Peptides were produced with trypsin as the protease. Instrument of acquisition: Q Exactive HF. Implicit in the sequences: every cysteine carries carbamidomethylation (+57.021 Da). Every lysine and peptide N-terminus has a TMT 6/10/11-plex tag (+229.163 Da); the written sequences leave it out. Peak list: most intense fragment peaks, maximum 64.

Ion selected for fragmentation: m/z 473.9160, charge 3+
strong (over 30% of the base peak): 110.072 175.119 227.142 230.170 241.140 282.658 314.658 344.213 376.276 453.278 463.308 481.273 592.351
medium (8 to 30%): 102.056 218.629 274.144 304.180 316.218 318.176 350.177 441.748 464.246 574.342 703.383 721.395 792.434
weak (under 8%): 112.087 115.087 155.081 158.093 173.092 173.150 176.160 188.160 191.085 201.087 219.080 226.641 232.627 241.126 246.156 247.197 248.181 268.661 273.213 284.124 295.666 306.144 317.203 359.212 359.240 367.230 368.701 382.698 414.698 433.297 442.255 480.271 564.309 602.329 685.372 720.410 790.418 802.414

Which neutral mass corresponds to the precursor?
In daltons, 1418.726, from (m/z − 1.00728) × 3.

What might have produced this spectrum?
NHM[Oxidation]AEESK [0.99]

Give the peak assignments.
376.276: y1+ +K | 463.308: y2+ +S | 592.351: y3+ +E | 721.395: y4+ +E | 792.434: y5+ +A | 344.213: b1+ +N | 481.273: b2+ +H | 241.140: b2++ | 314.658: b3++ +M[Oxidation] | 350.177: b4++ +A | 414.698: b5++ +E | 574.342: y3-H2O+ | 703.383: y4-H2O+ | 464.246: b2-NH3+ | 232.627: b2-NH3++ | 564.309: b3-CH4SO+ | 306.144: b3-NH3++ | 316.218: a1+ | 453.278: a2+ | 173.092: AE-CO internal | 191.085: M[Oxidation]A-CO internal | 201.087: AE internal | 219.080: M[Oxidation]A internal | 102.056: immonium E | 110.072: immonium H | 230.170: cleaved tag

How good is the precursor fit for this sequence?
Error +2.3 ppm vs. calculated m/z 473.9149.

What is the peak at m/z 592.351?
m/z 592.351 is identified as y3+, representing the last 3 residues (ESK), charge 1+.

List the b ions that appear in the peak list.
b1, b2, b3, b4 and b5.